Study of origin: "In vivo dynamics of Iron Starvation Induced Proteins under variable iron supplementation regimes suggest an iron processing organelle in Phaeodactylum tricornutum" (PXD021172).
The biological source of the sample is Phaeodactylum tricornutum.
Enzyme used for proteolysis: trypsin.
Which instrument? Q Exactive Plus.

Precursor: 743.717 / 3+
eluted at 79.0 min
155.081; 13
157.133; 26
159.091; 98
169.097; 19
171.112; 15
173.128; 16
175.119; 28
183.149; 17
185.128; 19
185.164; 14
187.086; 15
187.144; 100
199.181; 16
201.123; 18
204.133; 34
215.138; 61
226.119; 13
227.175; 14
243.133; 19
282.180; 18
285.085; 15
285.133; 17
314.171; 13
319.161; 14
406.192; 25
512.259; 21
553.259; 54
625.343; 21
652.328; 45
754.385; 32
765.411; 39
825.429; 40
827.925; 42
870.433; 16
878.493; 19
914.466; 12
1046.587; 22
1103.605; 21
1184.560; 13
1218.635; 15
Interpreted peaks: y2 204.133; y3 319.161; y4 406.192; y5 553.259; y6 652.328; y7 765.411; y8 878.493; y10 1046.587; y11 1103.605; y12 1218.635; b2 285.133; b5 512.259; b6 625.343; b7 754.385; b8 825.429; internal GP 155.081; internal AL-CO 157.133; internal PA 169.097; internal GL 171.112; internal AL 185.128; internal LL-CO 199.181; internal LE-CO 215.138; internal GPA 226.119; internal LL 227.175; internal LE 243.133; internal PAL 282.180; internal LEA 314.171; Imm-W 159.091
Proposed peptides:
1. FHGGLLEAWDGPALLVFSDGK (prob. 99%)
Chemical formula: C105H153N25O29
Monoisotopic mass: 2228.1266 Da
Source protein: glutamate synthase (ferredoxin) (PHATRDRAFT_56605, B7FPU3)
Observed mass: 2228.129 Da